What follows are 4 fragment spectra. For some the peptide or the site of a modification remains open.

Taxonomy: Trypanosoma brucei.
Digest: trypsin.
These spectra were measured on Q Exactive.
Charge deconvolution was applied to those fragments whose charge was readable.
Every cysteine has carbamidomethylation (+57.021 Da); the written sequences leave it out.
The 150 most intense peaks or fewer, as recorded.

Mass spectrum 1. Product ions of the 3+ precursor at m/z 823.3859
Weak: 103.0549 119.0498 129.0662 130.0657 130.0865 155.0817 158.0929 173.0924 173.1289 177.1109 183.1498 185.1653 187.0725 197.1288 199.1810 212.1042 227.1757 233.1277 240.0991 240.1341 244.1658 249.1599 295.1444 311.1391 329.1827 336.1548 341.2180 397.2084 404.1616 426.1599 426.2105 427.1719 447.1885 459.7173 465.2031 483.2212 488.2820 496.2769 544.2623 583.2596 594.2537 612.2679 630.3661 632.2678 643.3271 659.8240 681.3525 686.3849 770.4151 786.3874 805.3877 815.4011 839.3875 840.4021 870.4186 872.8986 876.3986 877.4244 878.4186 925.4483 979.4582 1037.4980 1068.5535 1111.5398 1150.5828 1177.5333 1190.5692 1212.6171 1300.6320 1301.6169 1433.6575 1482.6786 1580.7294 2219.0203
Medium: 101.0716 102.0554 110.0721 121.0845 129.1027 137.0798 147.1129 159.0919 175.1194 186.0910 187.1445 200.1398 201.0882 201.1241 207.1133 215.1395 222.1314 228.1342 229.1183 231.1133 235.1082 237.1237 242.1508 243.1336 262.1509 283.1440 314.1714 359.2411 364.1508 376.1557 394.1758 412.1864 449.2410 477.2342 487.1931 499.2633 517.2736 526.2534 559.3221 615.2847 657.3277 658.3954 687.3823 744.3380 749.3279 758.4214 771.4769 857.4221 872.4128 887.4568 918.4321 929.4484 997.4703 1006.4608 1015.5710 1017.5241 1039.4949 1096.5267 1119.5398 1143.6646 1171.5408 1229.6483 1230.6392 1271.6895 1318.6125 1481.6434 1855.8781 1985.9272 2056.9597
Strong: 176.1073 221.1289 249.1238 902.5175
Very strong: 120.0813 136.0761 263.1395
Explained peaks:
263.14,y2
749.33,y6
877.42,y7
1006.46,y8
1119.54,y9
1190.57,y10
659.82,y11^2+
1433.66,y12
1580.73,y13
872.41,y14^2+
2056.96,y17
249.12,b2
412.19,b3
483.22,b4
612.27,b5
1985.93,b16
1300.63,y11-18
1301.62,y11-17
231.11,b2-18
394.18,b3-18
594.25,b5-18
221.13,a2
314.17,int AEI
336.15,int TYA
364.15,int YAE
447.19,int EGYP
477.23,int YAEI
487.19,int HEGY
101.07,immonium Q
102.06,immonium E
110.07,immonium H
120.08,immonium F
136.08,immonium Y
121.08,immonium F iso1
137.08,immonium Y iso1
222.13,a2 iso1
Interpretation: FTYAEIYFDQAIEKHEGYPF (confidence 0.90)
Share of listed intensity explained: 42% | Bond coverage: 15 of 19 | Observed mass: 2467.136 Da

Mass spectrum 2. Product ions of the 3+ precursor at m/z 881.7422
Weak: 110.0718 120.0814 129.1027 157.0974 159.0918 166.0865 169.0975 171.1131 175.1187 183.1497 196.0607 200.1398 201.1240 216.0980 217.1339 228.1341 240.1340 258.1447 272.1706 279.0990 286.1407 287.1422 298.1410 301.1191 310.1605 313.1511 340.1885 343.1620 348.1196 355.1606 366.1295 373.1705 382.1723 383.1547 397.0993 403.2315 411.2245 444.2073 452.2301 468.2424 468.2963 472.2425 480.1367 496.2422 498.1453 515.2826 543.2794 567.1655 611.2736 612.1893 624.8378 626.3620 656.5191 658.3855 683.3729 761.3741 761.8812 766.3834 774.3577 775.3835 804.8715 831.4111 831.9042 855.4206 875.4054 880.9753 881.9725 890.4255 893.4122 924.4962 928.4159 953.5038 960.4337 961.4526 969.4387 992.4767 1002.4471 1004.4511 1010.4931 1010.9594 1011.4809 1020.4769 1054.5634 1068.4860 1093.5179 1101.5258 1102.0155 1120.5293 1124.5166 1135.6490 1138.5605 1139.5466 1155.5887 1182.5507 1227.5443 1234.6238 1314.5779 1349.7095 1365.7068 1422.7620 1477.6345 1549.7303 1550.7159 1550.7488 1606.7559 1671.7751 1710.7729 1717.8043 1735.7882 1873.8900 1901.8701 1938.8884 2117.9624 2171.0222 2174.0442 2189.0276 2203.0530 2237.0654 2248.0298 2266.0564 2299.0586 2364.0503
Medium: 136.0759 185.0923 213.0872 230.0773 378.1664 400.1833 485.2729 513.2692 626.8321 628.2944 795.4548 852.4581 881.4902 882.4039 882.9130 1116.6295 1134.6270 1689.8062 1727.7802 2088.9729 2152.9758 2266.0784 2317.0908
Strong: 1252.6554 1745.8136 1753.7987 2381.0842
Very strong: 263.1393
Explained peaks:
166.09,y1
263.14,y2
378.17,y3
890.43,y8
258.14,b2
373.17,b3
472.24,b4
543.28,b5
774.36,b8
1010.49,b10
1549.73,b13
1606.76,b14
1753.80,b15
969.44,b17^2+
2152.98,b19
2266.06,b20
2381.08,b21
1938.89,y16-18
240.13,b2-18
355.16,b3-18
855.42,b9-18
992.48,b10-18
1120.53,b11-18
1689.81,b15-64
1735.79,b15-18
1873.89,b17-64
960.43,b17-18^2+
1010.96,b18-18^2+
2088.97,b19-64
1068.49,b19-17^2+
2248.03,b20-18
2317.09,b21-64
2364.05,b21-17
515.28,a5
216.10,int ASG
286.14,int DVA
343.16,int NID
400.18,int PSTN
444.21,int TNID
513.27,int PSTNI
628.29,int PSTNID
110.07,immonium H
120.08,immonium F
Interpretation: KEDVASGSVHQGK[Biotin]GM[Oxidation]PSTNIDPF (confidence 0.90)
Share of listed intensity explained: 46% | Bond coverage: 14 of 22 | Observed mass: 2642.205 Da

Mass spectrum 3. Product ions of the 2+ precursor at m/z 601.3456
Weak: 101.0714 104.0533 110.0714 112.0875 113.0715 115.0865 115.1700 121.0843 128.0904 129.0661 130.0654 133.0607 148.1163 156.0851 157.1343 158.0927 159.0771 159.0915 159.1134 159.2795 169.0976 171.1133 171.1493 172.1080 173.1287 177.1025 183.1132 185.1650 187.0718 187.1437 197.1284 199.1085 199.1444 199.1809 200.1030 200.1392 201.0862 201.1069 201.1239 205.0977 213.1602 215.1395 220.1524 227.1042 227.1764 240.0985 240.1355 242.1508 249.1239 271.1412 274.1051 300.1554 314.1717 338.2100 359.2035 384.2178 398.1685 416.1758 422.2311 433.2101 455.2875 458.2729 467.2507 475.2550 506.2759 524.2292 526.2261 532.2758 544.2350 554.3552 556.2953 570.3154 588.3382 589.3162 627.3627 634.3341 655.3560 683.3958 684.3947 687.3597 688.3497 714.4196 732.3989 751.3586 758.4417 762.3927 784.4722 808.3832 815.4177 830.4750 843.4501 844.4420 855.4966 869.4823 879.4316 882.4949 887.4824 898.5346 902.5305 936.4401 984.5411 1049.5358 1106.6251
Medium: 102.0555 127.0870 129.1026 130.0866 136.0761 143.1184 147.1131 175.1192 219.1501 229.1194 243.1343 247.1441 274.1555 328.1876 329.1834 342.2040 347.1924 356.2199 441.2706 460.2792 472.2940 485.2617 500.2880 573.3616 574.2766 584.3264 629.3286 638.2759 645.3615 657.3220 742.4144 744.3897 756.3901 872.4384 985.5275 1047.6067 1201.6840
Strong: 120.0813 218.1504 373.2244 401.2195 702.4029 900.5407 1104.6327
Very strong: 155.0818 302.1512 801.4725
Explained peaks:
147.11,y1
218.15,y2
347.19,y3
460.28,y4
573.36,y5
702.40,y6
801.47,y7
900.54,y8
1047.61,y9
1104.63,y10
155.08,b2
302.15,b3
401.22,b4
500.29,b5
629.33,b6
742.41,b7
855.50,b8
984.54,b9
129.10,y1-18
130.09,y1-17
200.14,y2-18
201.12,y2-17
329.18,y3-18
684.39,y6-18
127.09,a2
274.16,a3
373.22,a4
472.29,a5
714.42,a7
1201.68,parent
171.15,int VV-28
177.10,int GF-28
199.14,int VV
199.18,int LL-28
201.09,int EA
205.10,int GF
215.14,int EL-28
219.15,int FV-28
227.18,int LL
229.12,int VE
243.13,int EL
247.14,int FV
314.17,int LEA
328.19,int VVE
338.21,int ELL-18
342.20,int VEL
356.22,int ELL
441.27,int VVEL
455.29,int VELL
475.26,int FVVE
485.26,int ELLE
102.06,immonium E
120.08,immonium F
121.08,immonium F iso1
128.09,a2 iso1
148.12,y1 iso1
156.09,b2 iso1
220.15,int FV-28 iso1
Interpretation: PGFVVELLEAK (confidence 0.99)
Share of listed intensity explained: 82% | Bond coverage: 10 of 10 | Observed mass: 1200.677 Da

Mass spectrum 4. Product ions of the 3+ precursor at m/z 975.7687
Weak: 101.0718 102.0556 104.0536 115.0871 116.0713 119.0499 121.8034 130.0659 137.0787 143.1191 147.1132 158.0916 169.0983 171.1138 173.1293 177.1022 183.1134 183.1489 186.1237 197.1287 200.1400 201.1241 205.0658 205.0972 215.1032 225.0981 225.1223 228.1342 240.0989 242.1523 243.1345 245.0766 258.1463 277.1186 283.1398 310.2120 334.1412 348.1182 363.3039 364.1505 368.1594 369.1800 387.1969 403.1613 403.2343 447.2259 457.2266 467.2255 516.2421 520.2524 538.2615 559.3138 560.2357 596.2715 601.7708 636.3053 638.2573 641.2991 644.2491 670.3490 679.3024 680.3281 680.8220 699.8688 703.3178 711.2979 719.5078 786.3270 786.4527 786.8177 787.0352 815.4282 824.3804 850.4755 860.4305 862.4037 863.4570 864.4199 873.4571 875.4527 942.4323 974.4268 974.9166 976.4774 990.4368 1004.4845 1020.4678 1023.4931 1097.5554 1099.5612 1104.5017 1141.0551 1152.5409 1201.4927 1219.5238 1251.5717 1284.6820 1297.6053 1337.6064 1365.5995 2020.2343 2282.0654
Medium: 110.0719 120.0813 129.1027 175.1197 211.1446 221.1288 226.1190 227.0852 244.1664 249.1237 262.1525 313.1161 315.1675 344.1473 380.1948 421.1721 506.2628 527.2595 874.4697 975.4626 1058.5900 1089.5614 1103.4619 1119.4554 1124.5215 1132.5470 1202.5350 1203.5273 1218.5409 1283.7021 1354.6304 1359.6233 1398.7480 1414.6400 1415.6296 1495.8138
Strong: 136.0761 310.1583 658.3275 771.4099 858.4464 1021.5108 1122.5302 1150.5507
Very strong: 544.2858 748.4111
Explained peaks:
175.12,y1
262.15,y2
447.23,y4
544.29,y5
658.33,y6
771.41,y7
858.45,y8
1021.51,y9
1150.55,y10
1297.61,y11
1354.63,y12
200.14,b2
315.17,b3
1103.46,b10
1202.54,b11
601.77,b11^2+
1365.60,b12
158.09,y1-17
527.26,y5-17
641.30,y6-17
1004.48,y9-17
1132.55,y10-18
1337.61,y12-17
183.11,b2-17
169.10,int PA
173.13,int SL-28
177.10,int GF-28
201.12,int SL
205.07,int GM[Oxidation]
205.10,int GF
228.13,int LN
245.08,int DE
249.12,int FE-28
277.12,int FE
283.14,int NPA
334.14,int GFE
344.15,int DEV
102.06,immonium E
104.05,immonium M
120.08,immonium F
136.08,immonium Y
137.08,immonium Y iso1
Interpretation: KADIMNDADEVYGM[Oxidation]GFEYSLNPANSR isolated at M+2 (confidence 0.75); KADIM[Oxidation]NDADEVYGMGFEYSLNPANSR isolated at M+2 (confidence 0.25)
Observed mass: 2924.284 Da (M+2 peak)